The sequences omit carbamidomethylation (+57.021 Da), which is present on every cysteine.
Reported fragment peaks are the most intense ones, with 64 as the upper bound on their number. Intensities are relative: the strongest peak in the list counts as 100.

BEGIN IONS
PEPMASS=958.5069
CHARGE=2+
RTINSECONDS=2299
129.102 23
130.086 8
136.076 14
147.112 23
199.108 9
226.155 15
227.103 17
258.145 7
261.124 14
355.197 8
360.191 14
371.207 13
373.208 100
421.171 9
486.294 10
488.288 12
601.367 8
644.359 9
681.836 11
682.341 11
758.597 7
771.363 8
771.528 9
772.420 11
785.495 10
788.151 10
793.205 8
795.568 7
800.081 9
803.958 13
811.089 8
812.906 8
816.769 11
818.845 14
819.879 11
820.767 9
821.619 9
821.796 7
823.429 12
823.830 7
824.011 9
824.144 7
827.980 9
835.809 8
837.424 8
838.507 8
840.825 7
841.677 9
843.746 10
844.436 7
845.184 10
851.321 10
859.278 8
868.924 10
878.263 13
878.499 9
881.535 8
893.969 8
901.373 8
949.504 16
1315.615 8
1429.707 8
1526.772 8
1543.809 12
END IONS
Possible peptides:
1. KPYVLNDLEAEASLPEK (confident)
Calculated mass: 1914.9939 Da | Cleavages seen: 8 of 16 | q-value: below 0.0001 | Protein: Nucleolar protein 16 (NOP16, Q9Y3C1) | Location: 90-106 | Species: Homo sapiens
What each peak is:
y1 147.112
y3 373.208
y4 486.294
y6 644.359
y8 844.436
y12 1315.615
b2 226.155
b4 488.288
b5 601.367
b14 1543.809
y1-H2O 129.102
y1-NH3 130.086
y2-H2O 258.145
y3-H2O 355.197
y15-NH3 2+ 837.424
b3-H2O 371.207
b14-NH3 1526.772
precursor-H2O 2+ 949.504
internal PYV 360.191
immonium Y 136.076

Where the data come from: Taxon: Homo sapiens. Cleavage enzyme: trypsin. Precursors were fragmented using HCD; instrument: Orbitrap Exploris 240.